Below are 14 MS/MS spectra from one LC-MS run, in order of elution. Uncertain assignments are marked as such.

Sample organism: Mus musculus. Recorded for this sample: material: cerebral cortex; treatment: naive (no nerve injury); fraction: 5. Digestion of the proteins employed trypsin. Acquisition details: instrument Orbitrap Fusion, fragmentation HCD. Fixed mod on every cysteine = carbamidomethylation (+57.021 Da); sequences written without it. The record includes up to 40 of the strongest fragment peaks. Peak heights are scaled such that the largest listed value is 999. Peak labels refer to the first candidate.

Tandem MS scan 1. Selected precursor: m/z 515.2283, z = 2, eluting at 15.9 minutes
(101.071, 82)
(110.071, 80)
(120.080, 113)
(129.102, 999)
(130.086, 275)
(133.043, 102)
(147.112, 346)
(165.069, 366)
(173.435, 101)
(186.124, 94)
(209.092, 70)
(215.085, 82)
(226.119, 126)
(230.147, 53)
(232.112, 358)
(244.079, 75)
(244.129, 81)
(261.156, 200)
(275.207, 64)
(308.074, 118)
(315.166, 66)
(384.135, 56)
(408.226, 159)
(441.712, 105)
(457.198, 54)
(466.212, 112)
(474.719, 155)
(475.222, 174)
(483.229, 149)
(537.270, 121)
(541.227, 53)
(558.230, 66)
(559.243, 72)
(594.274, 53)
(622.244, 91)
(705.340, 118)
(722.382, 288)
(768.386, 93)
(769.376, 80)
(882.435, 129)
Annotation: 120.080 immonium F; 129.102 y1-H2O+; 130.086 y1-NH3+; 133.043 immonium C(cam); 147.112 y1+; 244.129 y2-NH3+; 261.156 y2+; 308.074 b2+; 315.166 internal-GKE; 408.226 y3+; 441.712 y7++; 483.229 precursor-CH4SO++; 537.270 y4+; 722.382 y6+
Peptide: M[Oxidation]CGKEFNK
Match confidence: 99%
Alternatives: none close
Calculated monoisotopic mass: 1028.4419 Da; Share of listed intensity explained: 52%; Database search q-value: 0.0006; Residues the ladder does not order: G3-K4

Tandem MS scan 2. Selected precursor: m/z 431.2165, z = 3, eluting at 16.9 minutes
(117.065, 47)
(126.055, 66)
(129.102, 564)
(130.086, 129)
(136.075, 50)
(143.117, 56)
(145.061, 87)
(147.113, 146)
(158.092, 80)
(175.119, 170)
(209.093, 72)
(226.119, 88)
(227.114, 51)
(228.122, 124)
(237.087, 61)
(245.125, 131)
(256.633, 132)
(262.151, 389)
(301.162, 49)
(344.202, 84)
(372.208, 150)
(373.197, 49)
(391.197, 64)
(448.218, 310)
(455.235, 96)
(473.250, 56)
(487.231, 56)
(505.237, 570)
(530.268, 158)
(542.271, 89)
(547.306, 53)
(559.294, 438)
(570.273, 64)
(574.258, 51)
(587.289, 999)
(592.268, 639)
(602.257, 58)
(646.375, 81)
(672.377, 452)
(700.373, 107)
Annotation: 117.065 internal-SG-CO; 145.061 internal-SG; 158.092 y1-NH3+; 175.119 y1+; 227.114 b2-NH3+; 228.122 b5-H2O++; 245.125 y2-NH3+; 256.633 b6-H2O++; 262.151 y2+; 301.162 b3+; 391.197 y3+; 448.218 y4+; 455.235 b5-H2O+; 473.250 b5+; 487.231 y5-H2O+; 505.237 y5+; 530.268 b6+; 559.294 a7+; 574.258 y6-H2O+; 587.289 b7+; 592.268 y6+; 672.377 a8+; 700.373 b8+
Peptide: RSGATGGLSGGESR
Match confidence: 99%
Alternatives: none close
Calculated monoisotopic mass: 1290.6276 Da; Share of listed intensity explained: 74%; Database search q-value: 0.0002; Residues the ladder does not order: R1-G3, A4-T5

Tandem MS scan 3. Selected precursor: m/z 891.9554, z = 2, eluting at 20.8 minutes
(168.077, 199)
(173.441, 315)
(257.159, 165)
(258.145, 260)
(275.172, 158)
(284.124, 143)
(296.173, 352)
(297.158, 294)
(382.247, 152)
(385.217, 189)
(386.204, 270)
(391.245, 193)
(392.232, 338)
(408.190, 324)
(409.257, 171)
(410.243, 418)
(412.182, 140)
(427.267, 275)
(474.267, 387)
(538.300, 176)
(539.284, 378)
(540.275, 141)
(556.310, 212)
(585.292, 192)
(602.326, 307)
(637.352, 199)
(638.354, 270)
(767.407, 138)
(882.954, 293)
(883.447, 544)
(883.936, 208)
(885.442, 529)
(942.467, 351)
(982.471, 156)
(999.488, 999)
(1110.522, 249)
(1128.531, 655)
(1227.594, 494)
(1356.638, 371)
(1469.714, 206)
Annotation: 168.077 b2-H2O+; 257.159 y2-H2O+; 258.145 y2-NH3+; 275.172 y2+; 284.124 internal-PGE; 296.173 b3-H2O+; 297.158 b3-NH3+; 385.217 y3-H2O+; 386.204 y3-NH3+; 409.257 b4-H2O+; 410.243 b4-NH3+; 412.182 internal-PGEQ; 427.267 b4+; 474.267 y4+; 538.300 b5-H2O+; 539.284 b5-NH3+; 556.310 b5+; 602.326 y5+; 638.354 b6-NH3+; 882.954 precursor-H2O++; 883.447 precursor-NH3++; 885.442 y8+; 942.467 y9+; 982.471 y10-NH3+; 999.488 y10+; 1110.522 y11-H2O+; 1128.531 y11+; 1227.594 y12+; 1356.638 y13+; 1469.714 y14+
Peptide: QGKLEVEGGPGEQAQQK
Match confidence: 99%
Alternatives: none close
Calculated monoisotopic mass: 1781.8908 Da; Share of listed intensity explained: 81%; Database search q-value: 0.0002; Residues the ladder does not order: Q1-K3, P10-E12, A14-Q15, Q16-K17

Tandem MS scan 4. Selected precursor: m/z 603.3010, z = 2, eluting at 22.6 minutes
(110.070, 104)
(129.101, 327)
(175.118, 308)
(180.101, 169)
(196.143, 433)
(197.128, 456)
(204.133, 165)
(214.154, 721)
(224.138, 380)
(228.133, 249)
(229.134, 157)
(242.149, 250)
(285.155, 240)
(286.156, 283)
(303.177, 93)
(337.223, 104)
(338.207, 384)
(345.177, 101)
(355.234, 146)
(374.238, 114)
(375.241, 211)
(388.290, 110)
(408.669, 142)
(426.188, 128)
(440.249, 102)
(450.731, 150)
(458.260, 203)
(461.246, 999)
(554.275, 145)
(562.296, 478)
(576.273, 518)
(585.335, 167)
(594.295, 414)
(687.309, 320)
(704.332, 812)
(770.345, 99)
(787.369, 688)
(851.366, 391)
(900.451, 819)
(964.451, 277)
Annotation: 175.118 y1+; 214.154 a2+; 224.138 b2-H2O+; 242.149 b2+; 303.177 y2+; 337.223 b3-H2O+; 338.207 b3-NH3+; 355.234 b3+; 426.188 y7++; 461.246 y4+; 576.273 y5+; 594.295 precursor-H2O++; 687.309 y6-NH3+; 704.332 y6+; 787.369 y7-CH4SO+; 851.366 y7+; 900.451 y8-CH4SO+; 964.451 y8+
Peptide: QLLM[Oxidation]QDGTQR
Match confidence: 99%
Alternatives: none close
Calculated monoisotopic mass: 1204.5870 Da; Share of listed intensity explained: 63%; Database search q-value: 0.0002; Residues the ladder does not order: Q1-L2, G7-T8

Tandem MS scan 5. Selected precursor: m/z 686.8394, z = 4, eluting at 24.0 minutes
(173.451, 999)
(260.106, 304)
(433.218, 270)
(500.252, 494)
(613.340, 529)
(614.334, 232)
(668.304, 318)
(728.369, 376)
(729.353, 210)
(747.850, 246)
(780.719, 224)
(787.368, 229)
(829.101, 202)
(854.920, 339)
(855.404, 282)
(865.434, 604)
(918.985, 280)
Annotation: 260.106 b2+; 433.218 y7++; 500.252 y4+; 613.340 y5+; 728.369 y6+; 854.920 y14++; 865.434 y7+
Peptide: MQKYEDIKSKEEQELHDIHSTR
Match confidence: 90%
Alternatives: none close
Calculated monoisotopic mass: 2743.3235 Da; Share of listed intensity explained: 48%; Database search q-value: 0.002; Residues the ladder does not order: M1-Q2, K3-K8, S9-L15, H19-R22

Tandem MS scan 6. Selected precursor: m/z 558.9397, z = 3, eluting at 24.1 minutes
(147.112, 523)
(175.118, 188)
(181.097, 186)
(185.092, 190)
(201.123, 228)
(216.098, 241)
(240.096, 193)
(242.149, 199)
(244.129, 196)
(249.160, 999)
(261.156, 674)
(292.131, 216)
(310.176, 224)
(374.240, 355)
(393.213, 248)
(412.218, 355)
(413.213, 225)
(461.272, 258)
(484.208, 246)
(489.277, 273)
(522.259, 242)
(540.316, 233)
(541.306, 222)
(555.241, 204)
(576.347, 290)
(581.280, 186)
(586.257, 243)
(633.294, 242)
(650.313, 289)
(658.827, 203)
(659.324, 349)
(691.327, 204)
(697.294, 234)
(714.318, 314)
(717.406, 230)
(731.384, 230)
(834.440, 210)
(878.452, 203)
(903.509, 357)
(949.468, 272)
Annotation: 147.112 y1+; 249.160 a2+; 310.176 y2+; 393.213 y3-CH4SO+; 522.259 y4-CH4SO+; 586.257 y4+; 650.313 y5-CH4SO+; 691.327 y11-NH3++; 697.294 y5-NH3+; 714.318 y5+; 834.440 y7-CH4SO+; 949.468 y8-CH4SO+
Peptide: LYQEKDALQEM[Oxidation]YK
Match confidence: 90%
Alternatives: none close
Calculated monoisotopic mass: 1673.7971 Da; Share of listed intensity explained: 36%; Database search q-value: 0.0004; Residues the ladder does not order: L1-L8, E10-M11

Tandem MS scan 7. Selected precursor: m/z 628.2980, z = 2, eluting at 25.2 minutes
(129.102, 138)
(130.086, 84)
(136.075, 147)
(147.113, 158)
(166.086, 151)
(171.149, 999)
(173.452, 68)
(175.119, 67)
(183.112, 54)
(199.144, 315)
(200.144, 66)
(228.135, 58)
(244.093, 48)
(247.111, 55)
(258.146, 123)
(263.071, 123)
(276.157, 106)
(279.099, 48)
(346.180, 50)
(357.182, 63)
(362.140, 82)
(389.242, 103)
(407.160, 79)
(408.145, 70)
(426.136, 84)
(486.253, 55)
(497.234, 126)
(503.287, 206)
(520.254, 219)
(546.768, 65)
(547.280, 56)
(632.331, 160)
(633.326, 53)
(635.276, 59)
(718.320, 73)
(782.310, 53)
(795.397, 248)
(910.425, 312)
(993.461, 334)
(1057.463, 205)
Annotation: 129.102 y1-H2O+; 130.086 y1-NH3+; 136.075 immonium Y; 147.113 y1+; 171.149 a2+; 199.144 b2+; 228.135 internal-NL; 244.093 internal-EN; 247.111 internal-VM[Oxidation]; 258.146 y2-H2O+; 263.071 internal-M[Oxidation]D; 276.157 y2+; 279.099 internal-DY; 346.180 b3+; 357.182 internal-ENL; 362.140 internal-VM[Oxidation]D; 389.242 y3+; 407.160 internal-YEN; 408.145 internal-DYE; 426.136 internal-M[Oxidation]DY; 486.253 y4-NH3+; 503.287 y4+; 632.331 y5+; 795.397 y6+; 910.425 y7+; 993.461 y8-CH4SO+; 1057.463 y8+
Peptide: VVM[Oxidation]DYENLEK
Match confidence: 99%
Alternatives: none close
Calculated monoisotopic mass: 1254.5802 Da; Share of listed intensity explained: 80%; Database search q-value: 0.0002; Residues the ladder does not order: none

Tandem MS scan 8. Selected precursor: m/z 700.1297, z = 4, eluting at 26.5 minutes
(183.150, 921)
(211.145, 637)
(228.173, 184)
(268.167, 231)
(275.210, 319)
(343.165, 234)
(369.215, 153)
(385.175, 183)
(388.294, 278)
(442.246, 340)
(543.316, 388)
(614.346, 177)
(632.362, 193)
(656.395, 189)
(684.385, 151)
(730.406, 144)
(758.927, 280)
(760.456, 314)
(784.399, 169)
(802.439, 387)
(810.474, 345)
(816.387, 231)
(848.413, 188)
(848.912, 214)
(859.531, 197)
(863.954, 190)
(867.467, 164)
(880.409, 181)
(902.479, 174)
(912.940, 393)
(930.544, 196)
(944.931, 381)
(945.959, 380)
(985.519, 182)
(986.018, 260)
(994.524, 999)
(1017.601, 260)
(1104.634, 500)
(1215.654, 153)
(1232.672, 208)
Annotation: 183.150 internal-PL-CO; 211.145 internal-PL; 228.173 internal-VK; 268.167 b3+; 275.210 y2+; 369.215 b4+; 385.175 internal-PSAE; 388.294 y3+; 614.346 y5-H2O+; 632.362 y5+; 730.406 y14++; 758.927 y15++; 760.456 y6+; 802.439 y16++; 810.474 b8+; 859.531 y7+; 902.479 y18++; 985.519 y20-H2O++; 986.018 y20-NH3++; 994.524 y20++; 1017.601 y9+; 1104.634 y10+; 1215.654 y11-NH3+; 1232.672 y11+
Peptide: GPLTDVKVPSAESGGGLQSSAVKEDLKK
Match confidence: 99%
Alternatives: none close
Calculated monoisotopic mass: 2796.4869 Da; Share of listed intensity explained: 66%; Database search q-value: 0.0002; Residues the ladder does not order: G1-L3, D5-V8, P9-S10, A11-E12, G15-L17, S20-A21, E24-D25

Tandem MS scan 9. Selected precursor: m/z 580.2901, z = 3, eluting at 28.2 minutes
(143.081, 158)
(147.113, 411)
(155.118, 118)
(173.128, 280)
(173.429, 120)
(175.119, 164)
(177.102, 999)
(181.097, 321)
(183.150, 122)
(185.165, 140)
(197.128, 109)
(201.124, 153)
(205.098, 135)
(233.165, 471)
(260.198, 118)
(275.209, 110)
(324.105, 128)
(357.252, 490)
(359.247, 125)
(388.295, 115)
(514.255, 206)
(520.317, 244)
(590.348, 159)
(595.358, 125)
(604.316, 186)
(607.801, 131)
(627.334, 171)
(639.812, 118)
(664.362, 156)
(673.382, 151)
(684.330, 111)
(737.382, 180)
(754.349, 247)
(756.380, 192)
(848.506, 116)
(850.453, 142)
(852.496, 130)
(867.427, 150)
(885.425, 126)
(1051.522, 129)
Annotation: 147.113 y1+; 233.165 a2+; 684.330 y5-H2O+; 1051.522 y9-CH4SO+
Peptide: FLSLYGDQLDM[Oxidation]HRK
Match confidence: 60%
Alternatives: none close

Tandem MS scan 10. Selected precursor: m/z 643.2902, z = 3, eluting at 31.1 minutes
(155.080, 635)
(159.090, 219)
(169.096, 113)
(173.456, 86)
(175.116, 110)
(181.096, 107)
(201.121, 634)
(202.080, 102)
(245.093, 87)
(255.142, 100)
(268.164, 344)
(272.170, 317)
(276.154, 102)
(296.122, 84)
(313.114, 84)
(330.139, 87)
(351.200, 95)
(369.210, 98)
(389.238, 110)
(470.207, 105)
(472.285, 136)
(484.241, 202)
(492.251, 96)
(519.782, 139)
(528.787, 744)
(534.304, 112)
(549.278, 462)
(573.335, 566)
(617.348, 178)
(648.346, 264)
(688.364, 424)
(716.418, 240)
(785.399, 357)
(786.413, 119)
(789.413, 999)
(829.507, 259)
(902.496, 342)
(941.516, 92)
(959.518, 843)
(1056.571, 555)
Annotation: 159.090 immonium W; 175.116 y1+; 181.096 b2-CH4SO+; 245.093 b2+; 296.122 b3-CH4SO+; 492.251 y4+; 549.278 y5+; 648.346 y6+; 785.399 y7+
Peptide: M[Oxidation]PDPAWDWQHVGPGYR
Match confidence: 90%
Alternatives: none close
Calculated monoisotopic mass: 1926.8472 Da; Share of listed intensity explained: 17%; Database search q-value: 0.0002; Residues the ladder does not order: M1-P2, D3-Q9, P13-Y15

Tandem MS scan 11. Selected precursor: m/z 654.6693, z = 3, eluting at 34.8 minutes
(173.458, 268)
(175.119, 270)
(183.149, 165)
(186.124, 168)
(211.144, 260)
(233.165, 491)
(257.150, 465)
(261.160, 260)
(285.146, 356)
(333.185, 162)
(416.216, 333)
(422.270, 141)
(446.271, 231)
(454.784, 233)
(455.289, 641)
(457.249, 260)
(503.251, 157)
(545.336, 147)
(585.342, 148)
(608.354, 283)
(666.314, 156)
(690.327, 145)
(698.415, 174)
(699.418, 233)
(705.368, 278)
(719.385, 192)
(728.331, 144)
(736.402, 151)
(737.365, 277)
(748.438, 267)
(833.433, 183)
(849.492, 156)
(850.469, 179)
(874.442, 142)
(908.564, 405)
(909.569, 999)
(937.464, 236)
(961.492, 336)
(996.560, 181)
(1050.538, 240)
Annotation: 186.124 b2+; 333.185 b3+; 422.270 y3+; 608.354 y4+; 690.327 b6+; 719.385 y5-NH3+; 736.402 y5+; 849.492 y6+; 996.560 y7+
Peptide: GKFQDNFEFIQWFKK
Match confidence: 90%
Alternatives: none close
Calculated monoisotopic mass: 1960.9836 Da; Share of listed intensity explained: 15%; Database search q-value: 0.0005; Residues the ladder does not order: G1-K2, Q4-N6, F7-E8, F13-K15

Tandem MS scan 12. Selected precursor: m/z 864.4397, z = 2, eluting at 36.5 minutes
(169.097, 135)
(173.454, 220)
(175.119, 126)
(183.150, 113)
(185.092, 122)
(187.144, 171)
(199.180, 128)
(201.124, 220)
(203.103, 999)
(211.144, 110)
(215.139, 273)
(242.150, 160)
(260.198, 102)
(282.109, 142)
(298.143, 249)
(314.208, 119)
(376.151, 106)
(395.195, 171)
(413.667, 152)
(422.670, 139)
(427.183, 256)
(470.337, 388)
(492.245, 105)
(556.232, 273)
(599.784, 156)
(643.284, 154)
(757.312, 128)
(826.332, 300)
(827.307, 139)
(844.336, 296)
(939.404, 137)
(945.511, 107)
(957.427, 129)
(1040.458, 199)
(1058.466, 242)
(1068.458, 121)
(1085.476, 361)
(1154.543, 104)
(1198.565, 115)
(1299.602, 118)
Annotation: 185.092 y2-H2O+; 187.144 a2+; 203.103 y2+; 215.139 b2+; 314.208 internal-LLS; 427.183 internal-PAEE; 1040.458 b10-H2O+; 1058.466 b10+; 1154.543 b11-NH3+; 1299.602 b12+
Peptide: LTPAEEESNSLQLLSP
Match confidence: 90%
Alternatives: none close
Calculated monoisotopic mass: 1726.8625 Da; Share of listed intensity explained: 33%; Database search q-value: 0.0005; Residues the ladder does not order: L1-T2, P3-S10, L11-Q12, S15-P16

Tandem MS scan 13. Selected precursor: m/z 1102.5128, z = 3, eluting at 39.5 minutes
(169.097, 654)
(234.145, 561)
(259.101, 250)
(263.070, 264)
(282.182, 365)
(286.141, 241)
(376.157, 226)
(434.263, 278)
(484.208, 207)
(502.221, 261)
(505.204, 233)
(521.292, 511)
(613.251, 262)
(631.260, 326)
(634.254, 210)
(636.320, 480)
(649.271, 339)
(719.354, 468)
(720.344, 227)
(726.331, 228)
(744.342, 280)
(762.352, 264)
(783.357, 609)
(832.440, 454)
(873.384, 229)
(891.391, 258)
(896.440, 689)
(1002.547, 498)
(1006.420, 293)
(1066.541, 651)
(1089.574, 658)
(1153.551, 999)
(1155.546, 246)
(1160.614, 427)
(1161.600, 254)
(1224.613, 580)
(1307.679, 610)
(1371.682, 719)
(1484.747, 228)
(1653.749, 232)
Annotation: 169.097 internal-PA; 234.145 y2+; 259.101 internal-SGN; 263.070 internal-DM[Oxidation]; 282.182 internal-PAI; 286.141 b3-H2O+; 434.263 y4+; 502.221 b5-H2O+; 521.292 y5+; 631.260 b6-H2O+; 636.320 y6+; 649.271 b6+; 719.354 y7-CH4SO+; 744.342 b7-H2O+; 762.352 b7+; 783.357 y7+; 832.440 y8-CH4SO+; 873.384 b8-H2O+; 891.391 b8+; 896.440 y8+; 1002.547 y10-CH4SO+; 1006.420 b9+; 1066.541 y10+; 1089.574 y11-CH4SO+; 1160.614 y12-CH4SO+; 1224.613 y12+; 1307.679 y13-CH4SO+; 1371.682 y13+
Peptide: TTTSEELEDM[Oxidation]LESGNPAIFASGIIM[Oxidation]DSSISK
Match confidence: 90%
Alternatives: none close
Calculated monoisotopic mass: 3304.5214 Da; Share of listed intensity explained: 77%; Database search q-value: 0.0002; Residues the ladder does not order: T1-E6, M10-I18, A20-S21, G22-I23, S28-I29, S30-K31

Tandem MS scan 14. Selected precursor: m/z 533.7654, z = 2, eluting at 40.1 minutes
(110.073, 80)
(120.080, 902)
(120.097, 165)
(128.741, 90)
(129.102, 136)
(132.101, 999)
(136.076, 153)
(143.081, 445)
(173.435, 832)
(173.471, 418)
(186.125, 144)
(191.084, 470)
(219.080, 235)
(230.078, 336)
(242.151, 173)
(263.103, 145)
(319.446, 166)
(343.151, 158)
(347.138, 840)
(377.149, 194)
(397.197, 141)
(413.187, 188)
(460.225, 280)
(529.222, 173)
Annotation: 120.080 immonium F; 132.101 y1+; 191.084 a2+; 219.080 b2+; 230.078 internal-DN; 242.151 internal-QL; 263.103 internal-FD; 347.138 b3+; 460.225 b4+
Peptide: SMQLFDNVI
Match confidence: 98%
Alternatives: none close
Calculated monoisotopic mass: 1065.5165 Da; Share of listed intensity explained: 56%; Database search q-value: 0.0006; Residues the ladder does not order: S1-M2, F5-V8